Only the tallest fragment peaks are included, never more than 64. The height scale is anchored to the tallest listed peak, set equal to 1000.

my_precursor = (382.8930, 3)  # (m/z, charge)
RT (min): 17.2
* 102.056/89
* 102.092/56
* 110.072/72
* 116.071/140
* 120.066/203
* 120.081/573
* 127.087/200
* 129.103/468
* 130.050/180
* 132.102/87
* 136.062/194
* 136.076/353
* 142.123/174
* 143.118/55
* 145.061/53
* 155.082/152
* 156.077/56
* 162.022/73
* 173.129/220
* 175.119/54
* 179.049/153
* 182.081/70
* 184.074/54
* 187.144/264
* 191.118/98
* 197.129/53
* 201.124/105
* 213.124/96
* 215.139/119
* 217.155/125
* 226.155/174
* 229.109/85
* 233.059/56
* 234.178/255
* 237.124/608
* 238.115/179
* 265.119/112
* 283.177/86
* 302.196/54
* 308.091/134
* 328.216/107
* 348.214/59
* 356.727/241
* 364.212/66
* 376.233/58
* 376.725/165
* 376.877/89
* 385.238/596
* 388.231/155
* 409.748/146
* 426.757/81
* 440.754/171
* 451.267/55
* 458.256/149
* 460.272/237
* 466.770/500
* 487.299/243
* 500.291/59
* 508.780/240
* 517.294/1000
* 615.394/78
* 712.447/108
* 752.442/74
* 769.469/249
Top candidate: ITYGPKVVRN - almost certain
Modifications: none | Molecular formula: C52H87N15O14 | Theoretical neutral mass: 1145.6557 Da | Share of listed intensity explained: 53% | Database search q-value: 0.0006 | From protein: Fatty acid-binding protein, liver (Fabp1, P12710) | Protein positions: 52-61 | Measured neutral mass: 1145.657 Da | Order not fixed by the main ion series: V8-N10
Assigned peaks: 517.294 [y9++]; 237.124 [internal TY-CO]; 385.238 [y7++]; 466.770 [y8++]; 136.076 [Imm-Y]; 187.144 [a2+]; 769.469 [y7+]; 487.299 [y4+]; 356.727 [y6++]; 508.780 [y9-NH3++]; 127.087 [internal GP-CO]; 226.155 [internal PK]; 376.725 [y7-NH3++]; 388.231 [y3+]; 155.082 [internal GP]; 458.256 [y8-NH3++]; 215.139 [b2+]; 265.119 [internal TY]; 712.447 [y6+]; 283.177 [internal GPK]; 615.394 [y5+]; 752.442 [y7-NH3+]; 348.214 [y6-NH3++]; 197.129 [b2-H2O+]

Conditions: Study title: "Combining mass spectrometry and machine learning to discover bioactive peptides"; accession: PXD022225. The biological material was derived from Mus musculus. Heat-stabilized tissue extracted with 0.5% acetic acid or 6 M urea, 10 kDa MWCO filtration, C8 StageTips, no reduction/alkylation; nano-LC C18 160 min gradient on Q Exactive/QE HF, top6 HCD DDA. The experiment did not involve protease digestion of the sample. Fragmentation by HCD.